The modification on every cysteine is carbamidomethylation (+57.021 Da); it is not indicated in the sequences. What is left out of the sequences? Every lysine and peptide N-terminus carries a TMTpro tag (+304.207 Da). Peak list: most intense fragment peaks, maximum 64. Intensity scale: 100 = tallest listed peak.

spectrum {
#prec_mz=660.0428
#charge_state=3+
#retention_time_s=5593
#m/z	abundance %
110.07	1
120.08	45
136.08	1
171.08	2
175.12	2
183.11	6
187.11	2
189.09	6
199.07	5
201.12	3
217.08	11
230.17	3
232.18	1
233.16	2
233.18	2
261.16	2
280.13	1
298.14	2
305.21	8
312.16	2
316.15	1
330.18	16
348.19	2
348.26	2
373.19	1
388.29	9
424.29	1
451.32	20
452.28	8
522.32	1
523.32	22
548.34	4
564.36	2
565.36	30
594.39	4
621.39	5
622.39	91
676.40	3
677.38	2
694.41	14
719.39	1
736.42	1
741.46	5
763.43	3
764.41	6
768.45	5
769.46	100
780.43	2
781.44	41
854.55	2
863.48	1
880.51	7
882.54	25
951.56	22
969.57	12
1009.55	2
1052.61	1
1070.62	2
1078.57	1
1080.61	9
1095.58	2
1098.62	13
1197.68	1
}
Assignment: FAVFLSEVSENK (confidence 0.99)
Formula: C79[13C]14H146N16[15N]4O26; Calculated mass: 1977.1068 Da; Precursor mass error: -0.1 ppm; Bond coverage: 11 of 11; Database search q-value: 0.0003; Precursor neutral mass: 1977.107 Da
Peaks accounted for:
451.32 y(1)
565.36 y(2)
694.41 y(3)
781.44 y(4)
880.51 y(5)
1009.55 y(6)
452.28 b(1)
523.32 b(2)
622.39 b(3)
769.46 b(4)
882.54 b(5)
969.57 b(6)
1098.62 b(7)
1197.68 b(8)
548.34 y(2)-17
676.40 y(3)-18
677.38 y(3)-17
763.43 y(4)-18
764.41 y(4)-17
863.48 y(5)-17
1078.57 y(7)-18
951.56 b(6)-18
1080.61 b(7)-18
424.29 a(1)
594.39 a(3)
741.46 a(4)
854.55 a(5)
1070.62 a(7)
183.11 LS-18 internal
187.11 VS internal
189.09 SE-28 internal
199.07 SE-18 internal
201.12 LS internal
217.08 SE internal
233.16 FL-28 internal
261.16 FL internal
298.14 SEV-18 internal
316.15 SEV internal
330.18 FLS-18 internal
348.19 FLS internal
120.08 immonium F
305.21 whole tag

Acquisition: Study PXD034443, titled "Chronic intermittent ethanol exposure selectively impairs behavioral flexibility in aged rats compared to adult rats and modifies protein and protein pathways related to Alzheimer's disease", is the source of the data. The sample analysed here came from Rattus norvegicus. The sample: material: hippocampus; time: aged (70 weeks old at start); tmt mix: ethanol gavage and water gavage rats; fraction: 15. Digestion of the proteins employed trypsin. These spectra were measured on Q Exactive HF.